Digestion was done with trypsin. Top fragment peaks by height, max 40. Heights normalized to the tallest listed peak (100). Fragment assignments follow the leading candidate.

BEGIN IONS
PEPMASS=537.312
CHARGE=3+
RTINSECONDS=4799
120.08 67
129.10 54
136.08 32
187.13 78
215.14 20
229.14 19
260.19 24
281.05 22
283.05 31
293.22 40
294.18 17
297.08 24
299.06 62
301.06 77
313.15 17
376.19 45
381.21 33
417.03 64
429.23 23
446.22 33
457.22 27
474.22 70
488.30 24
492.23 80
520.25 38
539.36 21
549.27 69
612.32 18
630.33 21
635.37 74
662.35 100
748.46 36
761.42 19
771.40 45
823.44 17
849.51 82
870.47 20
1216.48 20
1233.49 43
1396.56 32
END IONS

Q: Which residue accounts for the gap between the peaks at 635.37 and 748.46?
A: For a gap of 113.09, the match is leucine or isoleucine (L/I), with residue mass 113.08.

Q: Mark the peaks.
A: 120.08 imm F, 129.10 y1-H2O, 260.19 y2, 376.19 internal LFD, 381.21 b7(2+), 488.30 y4, 549.27 b5, 635.37 y5, 662.35 b6, 748.46 y6, 761.42 b7, 849.51 y7

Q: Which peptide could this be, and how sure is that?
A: KFSADIVTLFDLIK
Confidence in the match: confident, 99%

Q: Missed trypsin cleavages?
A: Missed cleavage count: 1; located after K1.

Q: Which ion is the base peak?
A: The signal at m/z 662.35 is annotated b6: the first 6 residues (KFSADI), charge 1+.

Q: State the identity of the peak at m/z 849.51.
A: m/z 849.51 is assigned as y7, that is, the last 7 residues (TLFDLIK), charge 1+.